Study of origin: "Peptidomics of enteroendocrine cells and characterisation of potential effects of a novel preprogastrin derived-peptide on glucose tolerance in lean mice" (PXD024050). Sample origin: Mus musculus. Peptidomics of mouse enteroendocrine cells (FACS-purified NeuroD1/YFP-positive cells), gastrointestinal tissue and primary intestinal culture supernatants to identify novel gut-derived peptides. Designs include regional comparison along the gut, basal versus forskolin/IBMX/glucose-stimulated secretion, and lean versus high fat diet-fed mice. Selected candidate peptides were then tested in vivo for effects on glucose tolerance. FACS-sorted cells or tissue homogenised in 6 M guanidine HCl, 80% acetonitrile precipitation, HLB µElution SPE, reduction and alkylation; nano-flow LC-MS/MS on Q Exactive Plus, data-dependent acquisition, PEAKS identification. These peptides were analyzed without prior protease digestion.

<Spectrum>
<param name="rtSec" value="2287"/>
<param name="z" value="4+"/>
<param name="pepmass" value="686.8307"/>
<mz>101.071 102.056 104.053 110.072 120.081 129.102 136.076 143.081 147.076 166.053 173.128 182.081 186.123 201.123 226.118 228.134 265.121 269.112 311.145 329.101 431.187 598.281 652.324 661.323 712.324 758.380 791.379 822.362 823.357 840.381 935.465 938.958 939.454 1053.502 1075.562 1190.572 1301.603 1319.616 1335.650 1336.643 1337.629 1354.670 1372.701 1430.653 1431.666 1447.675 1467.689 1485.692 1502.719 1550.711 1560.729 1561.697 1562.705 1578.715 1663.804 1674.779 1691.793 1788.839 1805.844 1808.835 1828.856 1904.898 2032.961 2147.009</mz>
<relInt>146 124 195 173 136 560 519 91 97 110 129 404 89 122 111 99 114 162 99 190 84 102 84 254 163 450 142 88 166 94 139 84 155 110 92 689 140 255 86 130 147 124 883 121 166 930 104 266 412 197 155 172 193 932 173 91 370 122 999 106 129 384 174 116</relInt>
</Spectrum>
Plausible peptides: {"RGRMSMKEVDEQMLNVQNKNSSY": "99%"}
Theoretical neutral mass: 2743.2840 Da; Matched intensity: 59%; Cleavages seen: 11 of 22; Neutral mass: 2743.294 Da; Residues whose order the peaks leave open: R1-D10, K19-S21
Ions assigned:
mz,ion
1805.844,b15
1578.715,b13
1447.675,b12
1190.572,b10
136.076,Imm-Y
182.081,y1
1904.898,b16
1691.793,b14
1319.616,b11
1550.711,a13
104.053,Imm-M
1562.705,b13-NH3 isotope
2032.961,b17
1663.804,a14
1561.697,b13-NH3
823.357,y7-NH3
1431.666,b12-NH3 isotope
712.324,y6
269.112,y2
939.454,y8
101.071,Imm-Q
1301.603,b11-H2O
102.056,Imm-E
1430.653,b12-NH3
2147.009,b18
1053.502,y9
598.281,y5
228.134,internal LN
840.381,y7
1674.779,b14-NH3
822.362,y7-H2O